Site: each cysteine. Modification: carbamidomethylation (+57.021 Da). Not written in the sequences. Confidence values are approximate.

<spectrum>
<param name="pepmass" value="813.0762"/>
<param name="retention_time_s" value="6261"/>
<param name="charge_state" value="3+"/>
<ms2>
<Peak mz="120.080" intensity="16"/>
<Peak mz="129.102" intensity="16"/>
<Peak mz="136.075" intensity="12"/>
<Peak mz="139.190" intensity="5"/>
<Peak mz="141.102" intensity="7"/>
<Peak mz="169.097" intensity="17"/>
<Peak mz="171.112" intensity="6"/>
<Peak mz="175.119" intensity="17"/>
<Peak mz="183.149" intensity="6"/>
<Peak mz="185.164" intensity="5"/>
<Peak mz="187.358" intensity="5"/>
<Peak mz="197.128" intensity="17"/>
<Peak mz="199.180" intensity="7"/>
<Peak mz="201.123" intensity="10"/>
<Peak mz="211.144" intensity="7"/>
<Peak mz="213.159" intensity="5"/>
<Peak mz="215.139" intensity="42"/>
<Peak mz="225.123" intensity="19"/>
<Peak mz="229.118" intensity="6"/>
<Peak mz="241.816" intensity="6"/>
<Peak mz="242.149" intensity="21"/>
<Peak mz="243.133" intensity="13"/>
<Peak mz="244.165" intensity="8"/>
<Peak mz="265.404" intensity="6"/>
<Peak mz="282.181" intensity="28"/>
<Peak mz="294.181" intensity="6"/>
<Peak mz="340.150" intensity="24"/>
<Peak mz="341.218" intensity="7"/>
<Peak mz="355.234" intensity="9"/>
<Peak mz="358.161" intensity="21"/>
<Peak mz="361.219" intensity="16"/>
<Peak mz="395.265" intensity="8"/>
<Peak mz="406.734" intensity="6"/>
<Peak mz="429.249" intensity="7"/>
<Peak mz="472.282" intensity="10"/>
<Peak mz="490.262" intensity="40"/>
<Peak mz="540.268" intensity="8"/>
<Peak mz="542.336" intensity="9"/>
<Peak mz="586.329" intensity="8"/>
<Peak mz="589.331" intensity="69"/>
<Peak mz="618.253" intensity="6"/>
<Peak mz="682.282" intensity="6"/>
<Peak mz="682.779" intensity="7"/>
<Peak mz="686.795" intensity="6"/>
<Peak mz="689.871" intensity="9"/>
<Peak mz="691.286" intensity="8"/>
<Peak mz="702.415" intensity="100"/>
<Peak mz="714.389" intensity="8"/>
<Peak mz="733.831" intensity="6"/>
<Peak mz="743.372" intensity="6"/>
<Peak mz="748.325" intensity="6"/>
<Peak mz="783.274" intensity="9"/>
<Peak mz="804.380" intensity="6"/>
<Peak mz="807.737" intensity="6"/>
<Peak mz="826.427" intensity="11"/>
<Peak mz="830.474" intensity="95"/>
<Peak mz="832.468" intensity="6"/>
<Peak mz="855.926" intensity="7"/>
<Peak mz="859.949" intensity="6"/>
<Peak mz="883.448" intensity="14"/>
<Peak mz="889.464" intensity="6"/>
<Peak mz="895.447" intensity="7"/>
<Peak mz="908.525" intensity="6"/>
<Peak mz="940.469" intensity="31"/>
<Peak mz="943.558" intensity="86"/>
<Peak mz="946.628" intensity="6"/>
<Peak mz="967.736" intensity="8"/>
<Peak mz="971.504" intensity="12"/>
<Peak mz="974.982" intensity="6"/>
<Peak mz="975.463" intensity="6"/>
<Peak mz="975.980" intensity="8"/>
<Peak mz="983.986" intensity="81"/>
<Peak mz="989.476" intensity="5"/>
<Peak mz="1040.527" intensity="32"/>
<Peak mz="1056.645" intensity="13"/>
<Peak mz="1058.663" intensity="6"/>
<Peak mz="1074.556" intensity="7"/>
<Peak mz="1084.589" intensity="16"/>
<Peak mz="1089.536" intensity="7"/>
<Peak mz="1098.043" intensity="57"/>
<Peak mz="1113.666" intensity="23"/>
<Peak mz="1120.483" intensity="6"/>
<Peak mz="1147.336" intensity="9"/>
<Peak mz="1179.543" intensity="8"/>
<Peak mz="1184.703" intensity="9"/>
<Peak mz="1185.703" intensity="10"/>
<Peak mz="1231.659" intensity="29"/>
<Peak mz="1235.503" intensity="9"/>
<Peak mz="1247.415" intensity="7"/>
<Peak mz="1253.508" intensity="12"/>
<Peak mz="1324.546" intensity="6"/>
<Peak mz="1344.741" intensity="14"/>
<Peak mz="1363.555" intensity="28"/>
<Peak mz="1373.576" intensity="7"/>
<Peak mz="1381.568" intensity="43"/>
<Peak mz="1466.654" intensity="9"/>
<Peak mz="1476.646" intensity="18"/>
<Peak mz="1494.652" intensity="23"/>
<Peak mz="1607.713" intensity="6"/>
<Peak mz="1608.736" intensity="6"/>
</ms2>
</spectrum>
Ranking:
1. ELDLSNNCLGDAGILQLVESVR, carrying a sodium ion in place of a proton (+21.982 Da) at an undetermined site: strong
Source protein: Ribonuclease inhibitor (RNH1, P13489); Location: 402-423; Observed mass: 2436.207 Da
Assigned peaks:
y(6)	702.415
y(7)	830.474
y(8)	943.558
y(18)++	983.986
y(5)	589.331
y(20)++	1098.043
b(13)	1381.568
a(2)	215.139
y(4)	490.262
y(19)++	1040.527
y(17)++	940.469
b(13)-H2O	1363.555
b(3)-H2O	340.150
y(10)	1113.666
b(14)	1494.652
b(3)	358.161
int LQ	242.149
b(2)-H2O	225.123
b(14)-H2O	1476.646
y(1)	175.119
y(3)	361.219
y(16)++	883.448
y(9)	1056.645
b(2)	243.133
b(11)	1253.508
y(15)++	826.427
y(11) M+1	1185.703
int LS	201.123
y(8)++	472.282
b(11)-H2O	1235.503
int ILQ	355.234
y(13)++	689.871
y(11)	1184.703
a(14)	1466.654
b(5)-H2O	540.268
y(20)-NH3++	1089.536
int QLV	341.218
int LD	229.118
int LG	171.112
b(12)	1324.546
y(7)-H2O++	406.734
y(18)-H2O++	974.982
int LV-CO	185.164
int LV	213.159

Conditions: In terms of species, the sample is from Homo sapiens. The sample: strain: U2OS; material: cells; genotype: overexpression of TMEM55B-GFP; extract: GFP immunoprecipitation, gel bands. Cleavage enzyme: trypsin. Mass spectrometer: Orbitrap Fusion Lumos. Fragmentation method: HCD.